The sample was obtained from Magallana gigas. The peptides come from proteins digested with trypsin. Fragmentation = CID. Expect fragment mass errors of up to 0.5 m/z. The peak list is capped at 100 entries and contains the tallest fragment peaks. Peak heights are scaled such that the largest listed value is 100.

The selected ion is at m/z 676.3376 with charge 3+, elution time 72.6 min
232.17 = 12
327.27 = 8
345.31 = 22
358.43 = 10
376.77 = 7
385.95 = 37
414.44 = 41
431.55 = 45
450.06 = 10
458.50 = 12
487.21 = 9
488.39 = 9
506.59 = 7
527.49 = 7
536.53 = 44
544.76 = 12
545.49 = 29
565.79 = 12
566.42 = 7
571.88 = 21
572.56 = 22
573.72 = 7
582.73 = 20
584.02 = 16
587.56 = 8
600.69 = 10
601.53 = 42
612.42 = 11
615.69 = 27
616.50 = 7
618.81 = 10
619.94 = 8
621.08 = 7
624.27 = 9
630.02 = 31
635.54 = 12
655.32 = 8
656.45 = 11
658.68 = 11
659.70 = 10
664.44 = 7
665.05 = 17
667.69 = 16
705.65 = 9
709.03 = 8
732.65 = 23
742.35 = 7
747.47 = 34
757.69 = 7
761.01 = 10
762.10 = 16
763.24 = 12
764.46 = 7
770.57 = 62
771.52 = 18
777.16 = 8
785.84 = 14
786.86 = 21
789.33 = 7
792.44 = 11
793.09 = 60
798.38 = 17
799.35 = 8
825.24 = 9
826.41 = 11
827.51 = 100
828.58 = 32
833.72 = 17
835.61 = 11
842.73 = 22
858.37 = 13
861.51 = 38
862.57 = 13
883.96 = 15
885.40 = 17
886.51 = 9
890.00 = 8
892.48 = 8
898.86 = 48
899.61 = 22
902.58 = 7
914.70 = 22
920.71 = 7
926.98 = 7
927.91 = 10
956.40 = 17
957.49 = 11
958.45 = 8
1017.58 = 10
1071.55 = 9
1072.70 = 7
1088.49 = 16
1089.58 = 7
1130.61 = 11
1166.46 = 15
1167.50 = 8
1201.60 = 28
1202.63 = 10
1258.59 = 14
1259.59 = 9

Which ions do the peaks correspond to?
635.54 y5 | 861.51 y7 | 431.55 y7++ | 1071.55 y9 | 536.53 y9++ | 571.88 y10++ | 615.69 y11++ | 612.42 b6 | 798.38 b7 | 885.40 b8 | 956.40 b9 | 1166.46 b11 | 584.02 b11++ | 770.57 b14++ | 799.35 b7 isotope | 862.57 y7 isotope | 886.51 b8 isotope | 957.49 b9 isotope | 1072.70 y9 isotope | 1167.50 b11 isotope

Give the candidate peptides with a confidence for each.
SSPPENWSAPLPEFIEAR, 99%

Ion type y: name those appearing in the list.
y5, y7, y9, y10 and y11.

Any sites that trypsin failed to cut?
None present.